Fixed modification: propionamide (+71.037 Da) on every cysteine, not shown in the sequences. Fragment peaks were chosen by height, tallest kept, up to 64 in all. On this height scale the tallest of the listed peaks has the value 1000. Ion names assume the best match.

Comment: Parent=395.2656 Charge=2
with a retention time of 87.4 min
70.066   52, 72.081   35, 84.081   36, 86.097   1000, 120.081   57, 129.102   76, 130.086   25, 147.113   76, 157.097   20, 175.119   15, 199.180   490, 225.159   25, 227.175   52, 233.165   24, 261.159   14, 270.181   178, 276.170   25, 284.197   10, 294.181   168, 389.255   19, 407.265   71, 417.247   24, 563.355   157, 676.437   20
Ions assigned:
* 147.113 = y1+ +K
* 294.181 = y2+ +F
* 407.265 = y3+ +L
* 563.355 = y5+ +GV
* 676.437 = y6+ +I
* 227.175 = b2+ +LI
* 284.197 = b3+ +G
* 129.102 = y1-H2O+
* 130.086 = y1-NH3+
* 276.170 = y2-H2O+
* 389.255 = y3-H2O+
* 199.180 = a2+
* 157.097 = GV internal
* 233.165 = LF-CO internal
* 261.159 = LF internal
* 270.181 = IGV internal
* 417.247 = GVLF internal
* 72.081 = immonium V
* 84.081 = immonium K-NH3
* 86.097 = immonium L/I
* 120.081 = immonium F
Putative peptide: LIGVLFK, secure
PTMs: none
Formula: C40H68N8O8
Calculated mass: 788.5160 Da
Error: +0.8 ppm
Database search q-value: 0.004

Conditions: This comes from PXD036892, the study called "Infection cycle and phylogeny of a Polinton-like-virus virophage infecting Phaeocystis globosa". The study isolates and characterises a virophage (PgVV-14T) that co-infects the alga Phaeocystis globosa together with the giant virus PgV-14T. Proteomics was done on purified viral particles, a virophage-only lysate, and infected versus control cells at early, middle and late infection (4, 6 and 8 h). The digestion used trypsin. For these spectra the fragmentation method was HCD.